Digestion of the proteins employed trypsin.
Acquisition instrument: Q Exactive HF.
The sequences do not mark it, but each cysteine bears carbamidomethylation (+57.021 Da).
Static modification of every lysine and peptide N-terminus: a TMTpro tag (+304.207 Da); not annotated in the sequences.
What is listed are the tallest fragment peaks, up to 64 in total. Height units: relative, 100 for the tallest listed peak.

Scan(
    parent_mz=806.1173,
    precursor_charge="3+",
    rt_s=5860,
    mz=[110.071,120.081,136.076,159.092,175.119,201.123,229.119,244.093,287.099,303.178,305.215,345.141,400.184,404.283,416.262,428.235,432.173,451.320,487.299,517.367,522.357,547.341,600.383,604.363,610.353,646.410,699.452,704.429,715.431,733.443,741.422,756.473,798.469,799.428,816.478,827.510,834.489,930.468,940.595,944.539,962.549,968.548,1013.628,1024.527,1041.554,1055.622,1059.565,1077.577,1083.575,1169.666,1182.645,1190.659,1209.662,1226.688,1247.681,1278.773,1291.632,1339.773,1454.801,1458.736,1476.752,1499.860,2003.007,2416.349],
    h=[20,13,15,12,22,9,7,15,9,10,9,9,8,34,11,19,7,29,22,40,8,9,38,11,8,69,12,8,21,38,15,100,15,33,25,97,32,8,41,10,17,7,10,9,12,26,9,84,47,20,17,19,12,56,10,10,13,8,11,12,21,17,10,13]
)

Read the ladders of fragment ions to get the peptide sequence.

The precursor is at m/z 806.1173, its charge is 3+, and its neutral mass is 2415.330 Da.

y fragments, read from the C-terminus, starting with one water and one proton (19.018):
y1 175.119: +156.101 = R
y2 303.178: +128.059 = Q
y3 416.262: +113.084 = L/I
y4 487.299: +71.037 = A
y5 600.383: +113.084 = L/I
y6 699.452: +99.069 = V
y7 756.473: +57.021 = G
y8 827.510: +71.037 = A
y9 940.595: +113.085 = L/I
y10 1055.622: +115.027 = D
y11 1169.666: +114.044 = N
y12 1226.688: +57.022 = G
y13 1339.773: +113.085 = L/I
y14 1454.801: +115.028 = D
Taking the last y ion from MH+ leaves 961.54 = an unread stretch

b series, N-terminal residue first, counted from a proton (1.007):
b1 404.283: +403.276 = V with the terminal +304.21
b2 517.367: +113.084 = L/I
b3 646.410: +129.043 = E
b4 733.443: +87.033 = S
b5 834.489: +101.046 = T
b6 962.549: +128.060 = Q
b7 1077.577: +115.028 = D
b8 1190.659: +113.082 = L/I
b9 1247.681: +57.022 = G
b11 1476.752: +229.071 = possibly D + N

VIESTQDLGNDLAGVLALQR, calculated mass 2415.329 Da, is the peptide that was matched. The mass differences alone cannot distinguish L from I.

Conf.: 0.99
Ions assigned:
- 175.119: y1
- 303.178: y2
- 416.262: y3
- 487.299: y4
- 600.383: y5
- 699.452: y6
- 756.473: y7
- 827.510: y8
- 940.595: y9
- 1055.622: y10
- 1169.666: y11
- 1226.688: y12
- 1339.773: y13
- 1454.801: y14
- 404.283: b1
- 517.367: b2
- 646.410: b3
- 733.443: b4
- 834.489: b5
- 962.549: b6
- 1077.577: b7
- 1190.659: b8
- 1247.681: b9
- 1476.752: b11
- 1209.662: y12-NH3
- 715.431: b4-H2O
- 816.478: b5-H2O
- 944.539: b6-H2O
- 1059.565: b7-H2O
- 1458.736: b11-H2O
- 2416.349: p
- 201.123: int(DL-CO)
- 229.119: int(DL)
- 244.093: int(QD)
- 287.099: int(GND)
- 345.141: int(TQD)
- 400.184: int(DLGN)
- 432.173: int(STQD)
- 305.215: intact tag